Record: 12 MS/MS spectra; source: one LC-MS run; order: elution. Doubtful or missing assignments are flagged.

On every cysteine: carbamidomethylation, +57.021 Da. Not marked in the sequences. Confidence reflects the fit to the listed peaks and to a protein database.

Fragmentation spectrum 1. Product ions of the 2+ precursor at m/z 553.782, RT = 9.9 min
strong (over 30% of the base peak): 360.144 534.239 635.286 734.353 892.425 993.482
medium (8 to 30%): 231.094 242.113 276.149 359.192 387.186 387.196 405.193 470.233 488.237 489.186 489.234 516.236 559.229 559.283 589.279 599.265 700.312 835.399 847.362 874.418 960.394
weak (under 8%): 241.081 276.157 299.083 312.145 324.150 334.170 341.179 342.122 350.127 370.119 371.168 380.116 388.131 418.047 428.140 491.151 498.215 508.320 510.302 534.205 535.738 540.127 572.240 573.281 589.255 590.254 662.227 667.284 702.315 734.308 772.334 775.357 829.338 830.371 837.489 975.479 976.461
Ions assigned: [(276.157, "y2"), (405.193, "y3"), (534.239, "y4"), (635.286, "y5"), (734.353, "y6"), (835.399, "y7"), (892.425, "y8"), (993.482, "y9"), (387.186, "y3-H2O"), (516.236, "y4-H2O"), (874.418, "y8-H2O"), (488.237, "y9-H2O²⁺"), (359.192, "int TGTV"), (388.131, "int EEE")]
Interpretation: ITGTVTEEEK
Conf.: 99%
Theoretical neutral mass: 1105.5503 Da | Cleavages seen: 8 of 9 | Neutral mass: 1105.549 Da

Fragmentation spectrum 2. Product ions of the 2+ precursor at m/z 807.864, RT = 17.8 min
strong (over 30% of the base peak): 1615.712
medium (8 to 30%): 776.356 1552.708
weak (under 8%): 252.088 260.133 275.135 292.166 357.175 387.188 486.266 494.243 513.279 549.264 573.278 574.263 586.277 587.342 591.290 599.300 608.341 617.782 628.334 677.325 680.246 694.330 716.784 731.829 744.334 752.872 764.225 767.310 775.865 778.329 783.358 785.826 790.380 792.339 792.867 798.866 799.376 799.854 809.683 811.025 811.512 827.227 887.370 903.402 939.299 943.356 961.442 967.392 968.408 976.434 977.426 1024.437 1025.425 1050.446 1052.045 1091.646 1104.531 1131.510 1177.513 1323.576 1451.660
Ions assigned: [(494.243, "y4"), (591.290, "y5"), (967.392, "y8"), (1323.576, "y11"), (1451.660, "y12"), (292.166, "b2"), (549.264, "b4"), (1024.437, "b8"), (573.278, "y5-H2O"), (574.263, "y5-NH3"), (903.402, "y8-CH4SO"), (1131.510, "y10-CH4SO"), (1177.513, "y10-H2O"), (275.135, "b2-NH3"), (775.865, "prec-CH4SO²⁺"), (798.866, "prec-H2O²⁺")]
Interpretation: YKQEVNM(ox)DPMSTR
Conf.: 90%
Theoretical neutral mass: 1613.7178 Da | Cleavages seen: 6 of 12 | Neutral mass: 1613.713 Da

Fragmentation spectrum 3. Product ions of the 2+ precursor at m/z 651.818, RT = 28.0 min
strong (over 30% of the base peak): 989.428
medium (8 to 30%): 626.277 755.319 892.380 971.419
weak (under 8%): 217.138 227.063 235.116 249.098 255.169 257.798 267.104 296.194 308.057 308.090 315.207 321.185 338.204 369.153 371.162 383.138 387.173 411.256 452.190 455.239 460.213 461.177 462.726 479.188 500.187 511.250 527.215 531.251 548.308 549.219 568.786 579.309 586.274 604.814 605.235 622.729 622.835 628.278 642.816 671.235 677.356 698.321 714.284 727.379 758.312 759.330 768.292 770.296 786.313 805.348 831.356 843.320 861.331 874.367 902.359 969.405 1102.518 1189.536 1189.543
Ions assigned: [(511.250, "y5"), (626.277, "y6"), (755.319, "y7"), (892.380, "y8"), (989.428, "y9"), (1102.518, "y10"), (1189.543, "y11"), (411.256, "b4"), (548.308, "b5"), (677.356, "b6"), (369.153, "y7-H2O²⁺"), (874.367, "y8-H2O"), (971.419, "y9-H2O"), (586.274, "y11-H2O²⁺"), (296.194, "b3-H2O"), (642.816, "prec-H2O²⁺"), (235.116, "int PH"), (479.188, "int PHED")]
Interpretation: ISIPHEDGSYGK
Conf.: 99%
Theoretical neutral mass: 1301.6252 Da | Cleavages seen: 7 of 11 | Neutral mass: 1301.621 Da

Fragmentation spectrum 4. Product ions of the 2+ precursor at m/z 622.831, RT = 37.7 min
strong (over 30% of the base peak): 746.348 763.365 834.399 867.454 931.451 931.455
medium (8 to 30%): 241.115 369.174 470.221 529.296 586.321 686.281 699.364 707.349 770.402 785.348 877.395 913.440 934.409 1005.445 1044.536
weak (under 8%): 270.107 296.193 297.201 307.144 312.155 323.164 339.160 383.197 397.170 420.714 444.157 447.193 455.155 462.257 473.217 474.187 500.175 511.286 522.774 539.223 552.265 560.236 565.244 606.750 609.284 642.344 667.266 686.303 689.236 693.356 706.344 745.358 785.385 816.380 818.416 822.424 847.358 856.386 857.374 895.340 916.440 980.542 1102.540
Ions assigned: [(462.257, "y4"), (609.284, "y5"), (706.344, "y6"), (763.365, "y7"), (834.399, "y8"), (931.455, "y9"), (1044.536, "y10"), (522.774, "y10²⁺"), (642.344, "y6-CH4SO"), (699.364, "y7-CH4SO"), (745.358, "y7-H2O"), (746.348, "y7-NH3"), (770.402, "y8-CH4SO"), (816.380, "y8-H2O"), (867.454, "y9-CH4SO"), (913.440, "y9-H2O"), (980.542, "y10-CH4SO"), (296.193, "b3-H2O"), (560.236, "int PM(ox)SEV")]
Interpretation: VTLPAGPM(ox)SEVK
Conf.: 99%
Theoretical neutral mass: 1243.6482 Da | Cleavages seen: 7 of 11 | Neutral mass: 1243.647 Da

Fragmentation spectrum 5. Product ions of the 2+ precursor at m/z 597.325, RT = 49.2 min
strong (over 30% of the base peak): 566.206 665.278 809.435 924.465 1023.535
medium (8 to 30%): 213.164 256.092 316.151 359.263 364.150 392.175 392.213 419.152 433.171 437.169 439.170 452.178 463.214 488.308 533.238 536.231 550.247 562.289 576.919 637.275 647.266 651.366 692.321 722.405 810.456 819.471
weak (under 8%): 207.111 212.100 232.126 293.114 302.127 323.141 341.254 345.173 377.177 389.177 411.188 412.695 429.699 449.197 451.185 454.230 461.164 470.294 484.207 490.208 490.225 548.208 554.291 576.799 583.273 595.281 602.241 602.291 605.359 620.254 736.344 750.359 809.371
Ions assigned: [(359.263, "y3"), (488.308, "y4"), (651.366, "y5"), (722.405, "y6"), (809.435, "y7"), (924.465, "y8"), (1023.535, "y9"), (341.254, "y3-H2O"), (470.294, "y4-H2O"), (454.230, "b5-H2O"), (364.150, "int AYE"), (463.214, "int AYEV")]
Interpretation: AVVDSAYEVIK
Conf.: 99%
Theoretical neutral mass: 1192.6340 Da | Cleavages seen: 7 of 10 | Neutral mass: 1192.635 Da

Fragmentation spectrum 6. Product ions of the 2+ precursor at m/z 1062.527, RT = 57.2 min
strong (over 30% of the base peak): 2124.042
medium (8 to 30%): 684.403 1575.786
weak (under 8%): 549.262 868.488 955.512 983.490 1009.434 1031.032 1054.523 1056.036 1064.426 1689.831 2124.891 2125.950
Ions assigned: [(684.403, "y6"), (1575.786, "y14"), (1689.831, "y15"), (983.490, "y17²⁺"), (549.262, "b5"), (2124.042, "prec")]
Interpretation: GTYLNPM(ox)AM(ox)SQTLPALQQK
Conf.: 60%
Other candidates: none of these, 40%
Neutral mass: 2123.039 Da

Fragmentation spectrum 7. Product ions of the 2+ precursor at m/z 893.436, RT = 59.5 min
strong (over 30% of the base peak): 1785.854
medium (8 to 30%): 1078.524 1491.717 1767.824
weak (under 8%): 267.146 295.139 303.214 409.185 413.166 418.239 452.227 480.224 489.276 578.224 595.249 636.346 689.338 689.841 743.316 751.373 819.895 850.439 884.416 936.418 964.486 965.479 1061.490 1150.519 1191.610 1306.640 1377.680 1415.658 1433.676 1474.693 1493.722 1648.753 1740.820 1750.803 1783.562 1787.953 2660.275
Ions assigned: [(303.214, "y2"), (418.239, "y3"), (489.276, "y4"), (636.346, "y5"), (751.373, "y6"), (850.439, "y7"), (964.486, "y8"), (1078.524, "y9"), (1191.610, "y10"), (1306.640, "y11"), (1377.680, "y12"), (689.338, "y12²⁺"), (1491.717, "y13"), (819.895, "y14²⁺"), (295.139, "b2"), (409.185, "b3"), (480.224, "b4"), (595.249, "b5"), (936.418, "b8"), (1150.519, "b10"), (1061.490, "y9-NH3"), (1474.693, "y13-NH3"), (578.224, "b5-NH3"), (267.146, "a2"), (452.227, "a4"), (884.416, "prec-H2O²⁺"), (1785.854, "prec"), (689.841, "y12²⁺ isotope")]
Interpretation: FFNADINNVDFADRK
Conf.: 99%
Theoretical neutral mass: 1784.8482 Da | Cleavages seen: 13 of 14 | Neutral mass: 1784.857 Da

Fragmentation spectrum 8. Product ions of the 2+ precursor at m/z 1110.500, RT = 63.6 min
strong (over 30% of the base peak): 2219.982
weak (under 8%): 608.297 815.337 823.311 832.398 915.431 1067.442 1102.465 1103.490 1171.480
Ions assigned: [(608.297, "y5"), (2219.982, "prec")]
Interpretation: IEWMESHQEAELEDFQAK
Conf.: 60%
Other candidates: none of these, 40%
Neutral mass: 2218.985 Da

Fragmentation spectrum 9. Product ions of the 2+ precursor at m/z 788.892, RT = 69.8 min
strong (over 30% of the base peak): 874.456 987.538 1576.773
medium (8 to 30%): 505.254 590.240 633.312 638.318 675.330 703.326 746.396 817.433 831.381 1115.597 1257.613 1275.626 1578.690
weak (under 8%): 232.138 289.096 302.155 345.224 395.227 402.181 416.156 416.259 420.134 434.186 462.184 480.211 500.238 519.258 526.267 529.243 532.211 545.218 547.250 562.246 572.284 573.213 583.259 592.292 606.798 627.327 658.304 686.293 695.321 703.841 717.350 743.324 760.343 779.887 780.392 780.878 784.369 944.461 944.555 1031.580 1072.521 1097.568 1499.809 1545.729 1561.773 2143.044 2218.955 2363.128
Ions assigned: [(232.138, "y2"), (345.224, "y3"), (505.254, "y4"), (633.312, "y5"), (746.396, "y6"), (817.433, "y7"), (874.456, "y8"), (987.538, "y9"), (1115.597, "y10"), (1275.626, "y11"), (638.318, "y11²⁺"), (703.841, "y12²⁺"), (302.155, "b3"), (462.184, "b4"), (590.240, "b5"), (703.326, "b6"), (760.343, "b7"), (831.381, "b8"), (944.461, "b9"), (1072.521, "b10"), (695.321, "y12-NH3²⁺"), (573.213, "b5-NH3"), (686.293, "b6-NH3"), (743.324, "b7-NH3"), (434.186, "a4"), (562.246, "a5"), (675.330, "a6"), (779.887, "prec-H2O²⁺"), (1576.773, "prec"), (289.096, "int CQ"), (402.181, "int CQL"), (420.134, "int MCQ")]
Interpretation: LGMCQLGALQCLGR
Conf.: 99%
Theoretical neutral mass: 1575.7684 Da | Cleavages seen: 11 of 13 | Neutral mass: 1575.769 Da

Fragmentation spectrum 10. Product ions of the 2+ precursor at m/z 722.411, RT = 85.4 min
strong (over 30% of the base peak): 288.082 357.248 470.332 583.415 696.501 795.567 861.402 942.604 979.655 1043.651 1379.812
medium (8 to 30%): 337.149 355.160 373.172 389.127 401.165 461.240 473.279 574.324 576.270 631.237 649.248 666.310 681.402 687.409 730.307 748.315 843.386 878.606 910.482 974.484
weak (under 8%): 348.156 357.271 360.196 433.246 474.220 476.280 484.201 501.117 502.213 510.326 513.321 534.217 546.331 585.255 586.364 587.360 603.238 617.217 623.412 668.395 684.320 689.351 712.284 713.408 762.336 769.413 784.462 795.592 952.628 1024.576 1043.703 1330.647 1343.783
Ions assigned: [(357.248, "y3"), (470.332, "y4"), (583.415, "y5"), (696.501, "y6"), (795.567, "y7"), (942.604, "y8"), (1043.651, "y9"), (288.082, "b3"), (401.165, "b4"), (502.213, "b5"), (649.248, "b6"), (748.315, "b7"), (861.402, "b8"), (974.484, "b9"), (878.606, "y8-CH4SO"), (979.655, "y9-CH4SO"), (513.321, "y9-H2O²⁺"), (484.201, "b5-H2O"), (631.237, "b6-H2O"), (684.320, "b7-CH4SO"), (730.307, "b7-H2O"), (843.386, "b8-H2O"), (910.482, "b9-CH4SO"), (373.172, "a4"), (474.220, "a5"), (713.408, "prec-H2O²⁺"), (348.156, "int TM(ox)V"), (360.196, "int M(ox)VL"), (461.240, "int ITM(ox)V"), (473.279, "int M(ox)VLI")]
Interpretation: GDDITM(ox)VLILPLK
Conf.: 99%
Theoretical neutral mass: 1442.8055 Da | Cleavages seen: 8 of 12 | Neutral mass: 1442.807 Da

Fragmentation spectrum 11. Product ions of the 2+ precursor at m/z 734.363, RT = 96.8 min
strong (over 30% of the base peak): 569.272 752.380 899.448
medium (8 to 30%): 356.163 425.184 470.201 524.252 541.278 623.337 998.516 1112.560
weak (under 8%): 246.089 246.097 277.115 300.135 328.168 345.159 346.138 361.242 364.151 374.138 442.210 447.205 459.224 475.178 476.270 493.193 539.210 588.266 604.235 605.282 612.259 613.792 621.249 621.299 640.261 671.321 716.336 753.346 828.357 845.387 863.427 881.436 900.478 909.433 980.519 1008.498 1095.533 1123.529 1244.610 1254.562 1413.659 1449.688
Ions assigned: [(361.242, "y3"), (476.270, "y4"), (623.337, "y5"), (752.380, "y6"), (899.448, "y7"), (998.516, "y8"), (1112.560, "y9"), (356.163, "b3"), (470.201, "b4"), (569.272, "b5"), (716.336, "b6"), (845.387, "b7"), (881.436, "y7-H2O"), (1095.533, "y9-NH3"), (613.792, "y10-NH3²⁺"), (828.357, "b7-NH3"), (328.168, "a3"), (442.210, "a4"), (541.278, "a5"), (246.089, "int MN"), (277.115, "int FE"), (345.159, "int MNV"), (346.138, "int FDT-H2O"), (364.151, "int FDT"), (493.193, "int EFDT"), (539.210, "int FEFD")]
Interpretation: (pyro)-QIMNVFEFDTIK
Conf.: 99%
Theoretical neutral mass: 1466.7116 Da | Cleavages seen: 7 of 11 | Neutral mass: 1466.711 Da

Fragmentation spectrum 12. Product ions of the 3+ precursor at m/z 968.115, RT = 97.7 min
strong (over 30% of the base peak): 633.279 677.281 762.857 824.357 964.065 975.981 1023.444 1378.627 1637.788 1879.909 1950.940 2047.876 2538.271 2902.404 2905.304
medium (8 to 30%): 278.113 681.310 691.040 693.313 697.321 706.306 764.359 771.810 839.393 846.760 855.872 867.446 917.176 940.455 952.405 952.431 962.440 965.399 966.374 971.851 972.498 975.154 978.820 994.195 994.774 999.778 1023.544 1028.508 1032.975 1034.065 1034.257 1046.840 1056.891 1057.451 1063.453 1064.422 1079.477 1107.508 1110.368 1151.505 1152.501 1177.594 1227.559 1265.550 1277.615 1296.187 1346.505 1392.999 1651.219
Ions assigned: [(824.357, "y7"), (952.405, "y8"), (1023.444, "y9"), (1151.505, "y10"), (1265.550, "y11"), (633.279, "y11²⁺"), (1378.627, "y12"), (839.393, "y14²⁺"), (677.281, "b6"), (965.399, "b9"), (1637.788, "b14"), (1879.909, "b16"), (1950.940, "b17"), (681.310, "y12-NH3²⁺"), (962.440, "prec-NH3³⁺"), (1152.501, "y10 isotope")]
Interpretation: VDSDM(ox)LSNSIFWLINQAQNEDGSFR
Conf.: 90%
Theoretical neutral mass: 2901.3239 Da | Cleavages seen: 9 of 24 | Neutral mass: 2901.323 Da

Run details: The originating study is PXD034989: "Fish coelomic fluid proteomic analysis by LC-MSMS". For digestion, trypsin was used. The instrument was timsTOF Pro.